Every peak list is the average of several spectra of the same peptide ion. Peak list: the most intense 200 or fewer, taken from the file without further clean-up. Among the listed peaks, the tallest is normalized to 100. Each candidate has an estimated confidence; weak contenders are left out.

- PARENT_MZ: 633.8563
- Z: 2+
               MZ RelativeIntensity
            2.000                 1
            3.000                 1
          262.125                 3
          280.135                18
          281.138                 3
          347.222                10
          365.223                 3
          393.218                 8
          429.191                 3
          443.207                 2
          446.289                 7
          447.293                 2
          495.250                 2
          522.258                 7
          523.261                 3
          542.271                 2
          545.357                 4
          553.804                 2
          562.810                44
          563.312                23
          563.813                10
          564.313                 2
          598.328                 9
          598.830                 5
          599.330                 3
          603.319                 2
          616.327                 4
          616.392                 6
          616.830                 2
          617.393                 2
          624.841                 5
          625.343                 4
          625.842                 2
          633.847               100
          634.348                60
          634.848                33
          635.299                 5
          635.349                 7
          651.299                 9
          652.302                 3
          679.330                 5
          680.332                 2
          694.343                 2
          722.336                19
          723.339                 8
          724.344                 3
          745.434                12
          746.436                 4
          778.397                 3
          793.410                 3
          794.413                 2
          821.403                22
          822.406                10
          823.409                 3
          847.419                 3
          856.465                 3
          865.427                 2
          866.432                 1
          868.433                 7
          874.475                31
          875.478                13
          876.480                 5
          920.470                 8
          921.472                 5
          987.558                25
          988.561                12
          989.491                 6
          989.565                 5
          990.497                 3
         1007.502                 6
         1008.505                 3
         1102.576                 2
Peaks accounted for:
y3 +SLK 347.222
y4 +V 446.289
y5 +V 545.357
y6 +A 616.392
y7 +E 745.434
y8 +E 874.475
y9 +L 987.558
y10^2 +H 562.810
y11^2 +A 598.328
b3 +AAH 280.135
b4 +L 393.218
b5 +E 522.258
b6 +E 651.299
b7 +A 722.336
b8 +V 821.403
b9 +V 920.470
b10 +S 1007.502
y8-18 856.465
y10-18^2 553.804
b3-18 262.125
b10-18 989.491
b10-18^2 495.250
b11-18 1102.576
a4 365.223
a7 694.343
a8 793.410
precursor-18^2 624.841
precursor^2 633.847
EEAV internal 429.191
LEEA internal 443.207
b3 iso1 281.138
y4 iso1 447.293
b5 iso1 523.261
y10^2 iso1 563.312
y10^2 iso2 563.813
y10^2 iso3 564.313
y11^2 iso1 598.830
y11^2 iso2 599.330
y6 iso1 617.393
precursor-18^2 iso1 625.343
precursor-18^2 iso2 625.842
precursor^2 iso1 634.348
precursor^2 iso2 634.848
precursor^2 iso3 635.349
b6 iso1 652.302
b7 iso1 723.339
b7 iso2 724.344
y7 iso1 746.436
a8 iso1 794.413
b8 iso1 822.406
b8 iso2 823.409
y8 iso1 875.478
y8 iso2 876.480
b9 iso1 921.472
y9 iso1 988.561
y9 iso2 989.565
b10-18 iso1 990.497
b10 iso1 1008.505
Hits:
1. AAHLEEAVVSLK (confidence 99%)
Elemental formula: C56H95N15O18
Explained intensity: 94%
Cleavages seen: 10 of 11
Residues whose order the peaks leave open: L11-K12

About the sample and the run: The sample was prepared from Zea mays. Fragment ions were generated by CID.